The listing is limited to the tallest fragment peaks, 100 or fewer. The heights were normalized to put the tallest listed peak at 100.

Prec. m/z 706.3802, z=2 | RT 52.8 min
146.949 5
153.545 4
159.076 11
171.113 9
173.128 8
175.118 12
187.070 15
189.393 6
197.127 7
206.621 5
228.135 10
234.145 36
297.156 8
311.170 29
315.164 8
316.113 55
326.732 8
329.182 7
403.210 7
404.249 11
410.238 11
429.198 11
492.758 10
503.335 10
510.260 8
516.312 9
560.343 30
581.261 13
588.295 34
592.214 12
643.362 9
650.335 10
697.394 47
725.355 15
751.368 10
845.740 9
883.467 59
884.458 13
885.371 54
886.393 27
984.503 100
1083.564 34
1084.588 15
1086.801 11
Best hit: LGGTVTGEHGVGISK - almost certain, 99%
Mods: none; Formula: C60H102N18O21; Bonds covered: 9 of 14; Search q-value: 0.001; Order taken from the database: L1-G2, G7-E8, G10-V11, G12-I13, S14-K15
Fragment ions: int(GT) at 159.076 | b2 at 171.113 | int(GE) at 187.070 | b3 at 228.135 | y2 at 234.145 | b4-H2O at 311.170 | int(GGTV) at 315.164 | b4 at 329.182 | y4 at 404.249 | b5-H2O at 410.238 | y10(2+) at 492.758 | y6 at 560.343 | y7 at 697.394 | y9 at 883.467 | y10 at 984.503 | y11 at 1083.564

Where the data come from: Experimental condition: organism: Methanomassiliicoccus luminyensis; strain: DSM 25720; material: cells; extract: whole cell extract; time: 10 days growth. Proteolysis: trypsin. The mass spectrometer used was Q Exactive, with HCD as the fragmentation method.